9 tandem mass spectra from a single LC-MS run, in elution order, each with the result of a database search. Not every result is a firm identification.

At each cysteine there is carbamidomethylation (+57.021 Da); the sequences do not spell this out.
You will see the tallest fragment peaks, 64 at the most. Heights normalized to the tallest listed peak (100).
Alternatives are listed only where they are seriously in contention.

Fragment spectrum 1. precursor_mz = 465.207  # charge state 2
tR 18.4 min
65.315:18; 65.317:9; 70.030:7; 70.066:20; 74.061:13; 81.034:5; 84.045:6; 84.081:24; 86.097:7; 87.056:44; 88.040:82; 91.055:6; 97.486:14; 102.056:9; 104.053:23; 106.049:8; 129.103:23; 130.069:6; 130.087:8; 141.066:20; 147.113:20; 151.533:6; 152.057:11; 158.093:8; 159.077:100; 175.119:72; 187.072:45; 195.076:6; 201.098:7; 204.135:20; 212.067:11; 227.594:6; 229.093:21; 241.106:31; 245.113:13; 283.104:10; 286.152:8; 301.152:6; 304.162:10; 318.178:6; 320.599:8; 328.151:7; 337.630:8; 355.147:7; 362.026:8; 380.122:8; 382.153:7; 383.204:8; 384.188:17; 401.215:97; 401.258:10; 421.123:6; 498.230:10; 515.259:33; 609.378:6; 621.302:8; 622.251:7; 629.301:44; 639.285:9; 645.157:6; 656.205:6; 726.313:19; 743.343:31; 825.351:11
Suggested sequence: DANNNPER (0.99)
Calculated monoisotopic mass: 928.3999 Da
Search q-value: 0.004
Precursor neutral mass: 928.399 Da
Peptide ends: one end was not made by the enzyme
Annotation: 159.077: a2, 401.215: y3, 88.040: a1, 175.119: y1, 187.072: b2, 629.301: y5, 87.056: immonium N, 515.259: y4, 743.343: y6, 229.093: internal NN, 70.066: immonium P, 726.313: y6-NH3, 384.188: y3-NH3, 304.162: y2, 283.104: b3-H2O, 498.230: y4-NH3, 102.056: immonium E, 286.152: y2-H2O, 383.204: y3-H2O, 158.093: y1-NH3, 201.098: internal NN-CO, 84.045: immonium E-H2O

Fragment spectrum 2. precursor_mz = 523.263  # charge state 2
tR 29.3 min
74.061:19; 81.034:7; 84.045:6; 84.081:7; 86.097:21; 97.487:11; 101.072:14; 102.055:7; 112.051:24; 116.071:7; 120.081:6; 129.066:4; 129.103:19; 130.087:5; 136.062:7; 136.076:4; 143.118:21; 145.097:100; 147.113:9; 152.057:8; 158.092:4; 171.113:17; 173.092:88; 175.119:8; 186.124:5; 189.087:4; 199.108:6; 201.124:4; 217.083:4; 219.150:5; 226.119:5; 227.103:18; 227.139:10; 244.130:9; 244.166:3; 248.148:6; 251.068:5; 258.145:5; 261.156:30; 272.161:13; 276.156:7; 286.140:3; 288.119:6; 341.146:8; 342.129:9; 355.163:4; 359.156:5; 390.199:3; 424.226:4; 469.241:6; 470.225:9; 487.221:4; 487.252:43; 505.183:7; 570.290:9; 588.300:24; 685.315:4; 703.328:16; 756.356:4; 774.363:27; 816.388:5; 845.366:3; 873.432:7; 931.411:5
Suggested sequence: TAVADTPENK (0.99)
Calculated monoisotopic mass: 1044.5088 Da
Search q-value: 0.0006
Precursor neutral mass: 1044.511 Da
Peptide ends: one end was not made by the enzyme
Annotation: 145.097: a2, 173.092: b2, 487.252: y4, 261.156: y2, 774.363: y7, 588.300: y5, 143.118: internal AV-CO, 74.061: a1, 129.103: y1-H2O, 227.103: internal PE, 171.113: internal AV, 703.328: y6, 272.161: b3, 244.130: y2-NH3, 470.225: y4-NH3, 147.113: y1, 570.290: y5-H2O, 341.146: internal PEN, 102.055: immonium E, 84.081: immonium K-NH3, 873.432: y8, 469.241: y4-H2O, 84.045: immonium E-H2O, 199.108: internal TP, 288.119: internal ADT, 130.087: y1-NH3, 685.315: y6-H2O, 217.083: internal DT, 189.087: internal DT-CO, 756.356: y7-H2O, 244.166: a3, 286.140: y5-NH3^2, 390.199: y3

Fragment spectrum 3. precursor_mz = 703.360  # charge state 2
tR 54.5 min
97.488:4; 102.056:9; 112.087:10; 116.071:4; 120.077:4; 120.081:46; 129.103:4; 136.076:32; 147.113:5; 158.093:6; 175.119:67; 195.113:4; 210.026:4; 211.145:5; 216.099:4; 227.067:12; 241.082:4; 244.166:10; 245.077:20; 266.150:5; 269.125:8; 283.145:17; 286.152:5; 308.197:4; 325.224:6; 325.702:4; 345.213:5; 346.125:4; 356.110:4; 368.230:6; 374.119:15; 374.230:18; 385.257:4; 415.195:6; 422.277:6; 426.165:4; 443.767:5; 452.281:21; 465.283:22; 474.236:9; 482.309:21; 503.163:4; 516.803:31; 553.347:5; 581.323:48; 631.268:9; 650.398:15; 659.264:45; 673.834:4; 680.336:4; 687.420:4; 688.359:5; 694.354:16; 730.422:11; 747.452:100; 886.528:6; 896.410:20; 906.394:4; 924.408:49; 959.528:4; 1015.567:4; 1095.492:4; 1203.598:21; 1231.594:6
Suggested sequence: QSANEEPPIPPAR (0.35)
Precursor neutral mass: 1404.705 Da
Annotation: 747.452: y7, 175.119: y1, 659.264: b6, 1203.598: a12, 374.230: y7^2, 694.354: p-H2O^2, 650.398: y6, 730.422: y7-NH3, 112.087: immonium R-NH3, 631.268: a6, 102.056: immonium E, 269.125: b3-H2O, 1231.594: b12, 158.093: y1-NH3, 553.347: y5, 266.150: internal PPA, 308.197: internal PPI, 216.099: b2, 325.702: y6^2

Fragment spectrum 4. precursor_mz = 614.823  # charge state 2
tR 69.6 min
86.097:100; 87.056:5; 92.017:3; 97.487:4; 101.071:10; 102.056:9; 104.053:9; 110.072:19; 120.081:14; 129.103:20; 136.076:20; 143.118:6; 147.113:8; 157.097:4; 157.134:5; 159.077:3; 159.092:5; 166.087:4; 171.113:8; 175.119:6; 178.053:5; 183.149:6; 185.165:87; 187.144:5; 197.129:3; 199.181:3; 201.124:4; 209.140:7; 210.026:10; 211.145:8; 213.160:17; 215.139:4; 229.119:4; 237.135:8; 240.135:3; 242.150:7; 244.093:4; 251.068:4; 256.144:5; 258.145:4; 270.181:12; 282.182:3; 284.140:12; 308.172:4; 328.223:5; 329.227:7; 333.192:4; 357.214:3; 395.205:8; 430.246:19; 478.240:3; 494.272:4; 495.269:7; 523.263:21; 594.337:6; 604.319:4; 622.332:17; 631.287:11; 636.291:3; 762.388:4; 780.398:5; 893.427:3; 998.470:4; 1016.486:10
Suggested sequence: none found
Precursor neutral mass: 1227.631 Da

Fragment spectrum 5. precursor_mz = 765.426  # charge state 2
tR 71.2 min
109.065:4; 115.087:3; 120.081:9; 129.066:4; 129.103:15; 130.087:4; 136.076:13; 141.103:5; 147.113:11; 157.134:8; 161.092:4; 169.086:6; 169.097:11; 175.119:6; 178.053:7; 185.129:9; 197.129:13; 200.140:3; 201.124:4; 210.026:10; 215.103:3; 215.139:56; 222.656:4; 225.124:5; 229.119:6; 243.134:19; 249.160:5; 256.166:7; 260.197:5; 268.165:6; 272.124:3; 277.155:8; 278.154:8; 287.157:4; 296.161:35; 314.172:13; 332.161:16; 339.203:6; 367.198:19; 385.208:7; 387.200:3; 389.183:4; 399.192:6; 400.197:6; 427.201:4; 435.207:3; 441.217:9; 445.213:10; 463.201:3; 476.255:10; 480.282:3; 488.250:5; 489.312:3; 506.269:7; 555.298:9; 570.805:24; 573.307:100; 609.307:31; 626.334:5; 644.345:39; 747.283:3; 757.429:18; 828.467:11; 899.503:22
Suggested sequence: MQKEIAALAPPTMK at M+1 (0.70); else MQ[Deamidated]KEIAALAPPTMK (0.20)
Deamidation and a 13C precursor both add about 1 Da.
Precursor neutral mass: 1528.837 Da (M+1 peak)
Annotation for the first candidate: 573.307: y5, 644.345: y6, 296.161: internal PPT, 899.503: y9, 367.198: internal APPT, 757.429: y7, 129.103: y1-H2O, 314.172: internal EIA, 828.467: y8, 147.113: y1, 476.255: y4, 555.298: y5-H2O, 278.154: y2, 256.166: internal IAA, 385.208: internal EIAA, 130.087: y1-NH3, 427.201: internal PPTM

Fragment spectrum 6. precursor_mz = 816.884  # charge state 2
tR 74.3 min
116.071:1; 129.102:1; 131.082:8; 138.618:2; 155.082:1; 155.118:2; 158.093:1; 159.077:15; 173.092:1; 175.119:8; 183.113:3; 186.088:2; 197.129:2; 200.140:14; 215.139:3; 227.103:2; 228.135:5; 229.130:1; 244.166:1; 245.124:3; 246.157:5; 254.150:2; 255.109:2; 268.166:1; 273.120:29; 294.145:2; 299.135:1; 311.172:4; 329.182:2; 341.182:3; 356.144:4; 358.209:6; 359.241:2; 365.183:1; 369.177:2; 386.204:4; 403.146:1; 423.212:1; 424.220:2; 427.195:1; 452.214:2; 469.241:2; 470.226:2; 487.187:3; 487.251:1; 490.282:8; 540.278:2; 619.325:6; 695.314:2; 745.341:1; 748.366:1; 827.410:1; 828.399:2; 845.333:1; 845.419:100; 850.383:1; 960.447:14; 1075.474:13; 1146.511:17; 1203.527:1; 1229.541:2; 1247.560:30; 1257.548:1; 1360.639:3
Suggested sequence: SANITADDPEEMIAR (0.99)
Calculated monoisotopic mass: 1631.7461 Da
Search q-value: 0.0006
Precursor neutral mass: 1631.753 Da
Peptide ends: one end was not made by the enzyme
Annotation: 845.419: y7, 1247.560: y11, 273.120: b3, 1146.511: y10, 159.077: b2, 200.140: internal NI-CO, 960.447: y8, 1075.474: y9, 131.082: a2, 175.119: y1, 490.282: y4, 619.325: y5, 358.209: a4, 246.157: y2, 228.135: internal NI, 386.204: b4, 311.172: internal NIT-H2O, 356.144: internal PEE, 1360.639: y12, 487.187: internal PEEM, 245.124: a3, 215.139: internal IT, 359.241: y3, 828.399: y7-NH3, 186.088: internal AN, 227.103: internal PE, 329.182: internal NIT, 470.226: b5-NH3, 469.241: b5-H2O, 540.278: b6-H2O, 197.129: internal IT-H2O, 255.109: b3-H2O, 1229.541: y11-H2O, 369.177: b4-NH3, 155.082: internal TA-H2O, 827.410: y7-H2O, 229.130: y2-NH3, 403.146: internal TADD, 423.212: y7^2, 158.093: y1-NH3, 487.251: b5, 748.366: y6, 173.092: internal TA

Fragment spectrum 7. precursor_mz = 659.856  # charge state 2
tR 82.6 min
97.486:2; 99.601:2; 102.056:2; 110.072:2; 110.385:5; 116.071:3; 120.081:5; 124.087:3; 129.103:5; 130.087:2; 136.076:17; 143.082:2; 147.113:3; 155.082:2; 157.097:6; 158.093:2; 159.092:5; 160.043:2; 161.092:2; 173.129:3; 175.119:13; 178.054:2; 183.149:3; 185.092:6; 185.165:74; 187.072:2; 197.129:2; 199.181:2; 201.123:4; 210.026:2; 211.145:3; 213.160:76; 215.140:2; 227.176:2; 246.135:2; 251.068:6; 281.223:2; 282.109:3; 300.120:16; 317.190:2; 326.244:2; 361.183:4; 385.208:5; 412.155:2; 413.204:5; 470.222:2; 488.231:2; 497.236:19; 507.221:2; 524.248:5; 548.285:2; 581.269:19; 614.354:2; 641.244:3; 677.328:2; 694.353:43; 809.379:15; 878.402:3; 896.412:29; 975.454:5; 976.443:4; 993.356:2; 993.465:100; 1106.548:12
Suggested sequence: no confident match
Precursor neutral mass: 1317.697 Da

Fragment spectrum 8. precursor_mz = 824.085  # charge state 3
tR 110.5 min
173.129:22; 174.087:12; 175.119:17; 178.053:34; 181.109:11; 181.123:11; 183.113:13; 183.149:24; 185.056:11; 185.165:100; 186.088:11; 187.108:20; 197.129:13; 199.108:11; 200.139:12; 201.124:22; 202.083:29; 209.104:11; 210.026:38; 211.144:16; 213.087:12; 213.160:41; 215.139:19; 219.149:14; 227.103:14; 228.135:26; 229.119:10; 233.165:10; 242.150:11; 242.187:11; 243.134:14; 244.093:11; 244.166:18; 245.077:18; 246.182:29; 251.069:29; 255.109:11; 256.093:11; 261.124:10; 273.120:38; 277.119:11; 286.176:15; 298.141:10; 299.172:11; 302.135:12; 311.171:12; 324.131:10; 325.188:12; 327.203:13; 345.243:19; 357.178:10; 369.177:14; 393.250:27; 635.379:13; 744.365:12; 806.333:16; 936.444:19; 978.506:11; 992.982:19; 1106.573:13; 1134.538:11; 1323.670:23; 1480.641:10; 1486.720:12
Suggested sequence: GVPGLPGEAGEKGSQGD[Methyl]PGPPGPSGVR (0.25); else SLQEDEEGFSRGIFRFLPWR at M+1 (0.05)
Precursor neutral mass: 2469.233 Da
Annotation for the first candidate: 175.119: y1, 1106.573: y12, 311.171: b4

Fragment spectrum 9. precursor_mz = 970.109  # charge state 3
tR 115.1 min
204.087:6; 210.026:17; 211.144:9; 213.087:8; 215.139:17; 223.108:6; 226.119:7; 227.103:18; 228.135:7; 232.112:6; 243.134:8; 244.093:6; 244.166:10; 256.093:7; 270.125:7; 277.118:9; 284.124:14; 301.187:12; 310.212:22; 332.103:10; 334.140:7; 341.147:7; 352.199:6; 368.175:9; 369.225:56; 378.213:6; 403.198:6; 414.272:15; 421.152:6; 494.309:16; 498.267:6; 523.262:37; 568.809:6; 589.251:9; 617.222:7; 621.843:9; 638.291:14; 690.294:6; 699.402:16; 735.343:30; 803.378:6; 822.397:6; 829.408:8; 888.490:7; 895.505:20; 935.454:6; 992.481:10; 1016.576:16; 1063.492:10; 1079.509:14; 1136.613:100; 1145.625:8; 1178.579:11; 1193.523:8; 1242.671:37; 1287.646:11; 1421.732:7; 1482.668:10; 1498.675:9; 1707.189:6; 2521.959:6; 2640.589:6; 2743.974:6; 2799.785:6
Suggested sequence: FGEDGEIQDGDMDTGVPEGFLGLDIGPK (0.90)
Calculated monoisotopic mass: 2907.3120 Da
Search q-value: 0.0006
Precursor neutral mass: 2907.305 Da
Annotation: 1242.671: y12, 1016.576: y10, 699.402: y7, 414.272: y4, 301.187: y3, 244.166: y2, 621.843: y12^2, 1145.625: y11, 617.222: b6-H2O, 334.140: b3

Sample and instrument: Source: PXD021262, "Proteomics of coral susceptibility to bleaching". Experimental condition: organism: Montipora capitata; material: coral tissue and skeletal matrix. Protease for the digest: trypsin. The peptide ions were fragmented by HCD; the mass spectrometer was Q Exactive.